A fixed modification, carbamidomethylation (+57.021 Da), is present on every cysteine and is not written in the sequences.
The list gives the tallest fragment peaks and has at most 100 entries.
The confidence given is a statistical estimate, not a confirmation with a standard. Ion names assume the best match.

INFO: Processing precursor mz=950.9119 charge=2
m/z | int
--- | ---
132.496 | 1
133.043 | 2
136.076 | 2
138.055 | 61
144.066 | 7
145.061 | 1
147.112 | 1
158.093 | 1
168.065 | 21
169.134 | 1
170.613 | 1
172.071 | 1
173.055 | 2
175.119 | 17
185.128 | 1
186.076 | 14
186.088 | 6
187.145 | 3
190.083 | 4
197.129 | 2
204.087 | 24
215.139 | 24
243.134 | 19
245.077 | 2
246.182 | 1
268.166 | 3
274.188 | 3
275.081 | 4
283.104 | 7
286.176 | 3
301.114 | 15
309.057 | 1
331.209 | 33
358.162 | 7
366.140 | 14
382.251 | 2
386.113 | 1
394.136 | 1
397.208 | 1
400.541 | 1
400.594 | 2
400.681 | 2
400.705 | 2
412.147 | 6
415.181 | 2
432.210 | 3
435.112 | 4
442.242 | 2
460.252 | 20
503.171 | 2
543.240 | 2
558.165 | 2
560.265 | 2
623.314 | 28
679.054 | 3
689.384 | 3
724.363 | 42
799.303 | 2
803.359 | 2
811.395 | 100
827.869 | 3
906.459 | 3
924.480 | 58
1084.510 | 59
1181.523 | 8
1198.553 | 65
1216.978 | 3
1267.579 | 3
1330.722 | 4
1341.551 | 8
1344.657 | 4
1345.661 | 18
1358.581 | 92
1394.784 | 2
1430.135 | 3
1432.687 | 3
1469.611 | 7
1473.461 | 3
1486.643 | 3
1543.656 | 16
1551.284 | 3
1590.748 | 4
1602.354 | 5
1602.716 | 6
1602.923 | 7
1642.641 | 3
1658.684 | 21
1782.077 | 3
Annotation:
* 175.119 = y1 +R
* 274.188 = y2 +V
* 331.209 = y3 +G
* 460.252 = y4 +E
* 623.314 = y5 +Y
* 724.363 = y6 +T
* 811.395 = y7 +S
* 924.480 = y8 +L
* 1084.510 = y9 +C
* 1198.553 = y10 +N
* 1358.581 = y11 +C
* 1486.643 = y12 +Q
* 1543.656 = y13 +G
* 1658.684 = y14 +D
* 243.134 = b2 +LE
* 358.162 = b3 +D
* 415.181 = b4 +G
* 543.240 = b5 +Q
* 158.093 = y1-NH3
* 442.242 = y4-H2O
* 906.459 = y8-H2O
* 1181.523 = y10-NH3
* 1341.551 = y11-NH3
* 1469.611 = y12-NH3
* 799.303 = b7-H2O
* 215.139 = a2
* 145.061 = internal DG-CO
* 173.055 = internal DG
* 186.088 = internal GQ
* 245.077 = internal ED
* 275.081 = internal CN
* 301.114 = internal DGQ
* 435.112 = internal CNC
* 133.043 = imm. C(cam)
* 136.076 = imm. Y
Potential peptides:
1) LEDGQCNCLSTYEGVR 99%
Modified residues: only the fixed ones | Chemical formula: C76H121N23O30S2 | Theoretical neutral mass: 1899.8091 Da | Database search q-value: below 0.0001 | Protein match: Laminin subunit alpha-1 (A0A5K4FDV5) | Position in protein: 1062-1077 | Protein's organism: Schistosoma mansoni | Order taken from the database: L1-E2

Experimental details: Source species: Schistosoma mansoni. The sample: material: esophageal fragment; time: adult, 45 days after mouse infection. The proteins underwent trypsin digestion.